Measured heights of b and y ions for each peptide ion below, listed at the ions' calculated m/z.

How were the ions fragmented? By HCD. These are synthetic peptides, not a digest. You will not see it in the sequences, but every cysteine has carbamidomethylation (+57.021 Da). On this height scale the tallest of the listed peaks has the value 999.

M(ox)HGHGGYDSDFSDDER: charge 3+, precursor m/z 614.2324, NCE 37
175.119	220	y1
240.095	50	b4(2+)
268.605	50	b5(2+)
285.102	110	b2
297.116	130	b6(2+)
304.162	999	y2
342.123	50	b3
378.648	40	b7(2+)
419.188	260	y3
436.161	230	b8(2+)
479.182	90	b4
479.677	50	b9(2+)
534.215	200	y4
536.203	40	b5
537.191	130	b10(2+)
593.225	110	b6
621.247	689	y5
756.288	40	b7
768.316	430	y6
871.315	40	b8
883.343	170	y7
970.375	160	y8
1073.374	70	b10
1085.402	60	y9
1362.508	20	y12

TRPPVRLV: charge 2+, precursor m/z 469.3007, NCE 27
118.086	20	y1
231.170	30	y2
258.156	390	b2
340.726	230	y6(2+)
354.219	170	b6(2+)
410.761	50	b7(2+)
418.777	20	y7(2+)
551.330	30	b5
583.393	40	y5
680.445	999	y6

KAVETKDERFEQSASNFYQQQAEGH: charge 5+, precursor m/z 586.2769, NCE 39
156.077	999	y1
200.139	40	b2
213.098	380	y2
299.208	60	b3
342.141	140	y3
413.178	190	y4
428.250	40	b4
487.916	20	b12(3+)
516.927	20	b13(3+)
529.298	30	b5
540.606	10	b14(3+)
541.237	40	y5
569.616	10	b15(3+)
657.393	10	b6
667.341	60	b11(2+)
669.295	30	y6
731.370	90	b12(2+)
772.420	40	b7
774.886	70	b13(2+)
797.354	20	y7
810.405	90	b14(2+)
853.921	80	b15(2+)
910.942	180	b16(2+)
984.477	30	b17(2+)